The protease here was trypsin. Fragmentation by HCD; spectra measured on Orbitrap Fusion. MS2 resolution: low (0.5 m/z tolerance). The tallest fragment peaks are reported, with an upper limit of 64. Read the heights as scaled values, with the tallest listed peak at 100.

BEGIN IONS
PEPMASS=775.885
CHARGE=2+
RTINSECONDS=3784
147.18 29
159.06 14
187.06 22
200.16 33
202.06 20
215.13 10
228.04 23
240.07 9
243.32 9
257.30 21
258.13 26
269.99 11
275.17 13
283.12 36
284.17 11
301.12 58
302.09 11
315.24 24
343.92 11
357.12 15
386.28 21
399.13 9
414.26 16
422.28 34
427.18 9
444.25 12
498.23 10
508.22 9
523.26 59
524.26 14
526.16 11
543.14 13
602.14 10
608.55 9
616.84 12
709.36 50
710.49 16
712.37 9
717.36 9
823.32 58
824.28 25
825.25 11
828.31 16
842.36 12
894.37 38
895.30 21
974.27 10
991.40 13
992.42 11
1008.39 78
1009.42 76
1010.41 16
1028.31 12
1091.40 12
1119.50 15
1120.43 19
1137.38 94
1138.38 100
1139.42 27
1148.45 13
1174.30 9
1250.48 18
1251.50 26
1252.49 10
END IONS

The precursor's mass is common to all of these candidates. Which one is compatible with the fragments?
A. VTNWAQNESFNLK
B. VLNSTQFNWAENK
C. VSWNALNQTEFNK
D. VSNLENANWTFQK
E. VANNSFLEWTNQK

Option D, VSNLENANWTFQK.

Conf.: 99%
Annotation: 1137.38 = y9+; 1008.39 = y8+; 523.26 = y4+; 301.12 = b3+; 823.32 = y6+; 709.36 = y5+; 894.37 = y7+; 283.12 = b3-H2O+; 422.28 = y3+; 147.18 = y1+; 258.13 = y2-NH3+; 824.28 = y6+ isotope; 187.06 = b2+; 386.28 = a4+; 895.30 = y7+ isotope; 1120.43 = y9-NH3+; 1250.48 = y10+; 414.26 = b4+; 710.49 = y5+ isotope; 1119.50 = y9-H2O+; 524.26 = y4+ isotope; 543.14 = b5+; 991.40 = y8-NH3+; 275.17 = y2+; 842.36 = b8+; 1028.31 = b9+; 526.16 = b5-NH3+